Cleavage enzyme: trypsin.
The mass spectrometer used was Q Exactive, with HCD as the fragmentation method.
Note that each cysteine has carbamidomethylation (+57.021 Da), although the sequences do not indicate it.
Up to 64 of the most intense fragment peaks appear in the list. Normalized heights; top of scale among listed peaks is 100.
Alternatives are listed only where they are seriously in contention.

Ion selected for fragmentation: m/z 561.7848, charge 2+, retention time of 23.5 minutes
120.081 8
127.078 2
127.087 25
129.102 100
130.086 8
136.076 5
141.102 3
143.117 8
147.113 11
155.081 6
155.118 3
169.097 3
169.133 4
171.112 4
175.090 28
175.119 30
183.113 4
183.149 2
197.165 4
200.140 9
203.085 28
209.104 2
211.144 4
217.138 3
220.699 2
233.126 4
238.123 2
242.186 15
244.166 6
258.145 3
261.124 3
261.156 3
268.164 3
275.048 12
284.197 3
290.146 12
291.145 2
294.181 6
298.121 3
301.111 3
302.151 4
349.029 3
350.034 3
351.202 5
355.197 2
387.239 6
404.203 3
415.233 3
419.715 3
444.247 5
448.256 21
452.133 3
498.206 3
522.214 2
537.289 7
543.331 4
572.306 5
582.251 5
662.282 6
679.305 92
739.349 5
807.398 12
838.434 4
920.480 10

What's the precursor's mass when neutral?
The value is 1121.555 Da, the product of (m/z − 1.00728) and 2.

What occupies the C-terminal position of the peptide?
That is arginine (R).

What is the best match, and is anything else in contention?
AMLKPYEDR, probability 99%

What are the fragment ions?
136.076 = imm(Y) | 175.090 = a2 | 175.119 = y1 | 203.085 = b2 | 290.146 = y2 | 404.203 = y6^2 | 582.251 = y4 | 662.282 = y5-NH3 | 679.305 = y5 | 807.398 = y6 | 920.480 = y7

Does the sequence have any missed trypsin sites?
No.

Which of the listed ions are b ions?
b2.

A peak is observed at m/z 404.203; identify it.
At m/z 404.203: y6^2, corresponding to the last 6 residues (KPYEDR), charge 2+.

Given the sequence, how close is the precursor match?
The expected m/z is 561.7842, making the error +1.0 ppm.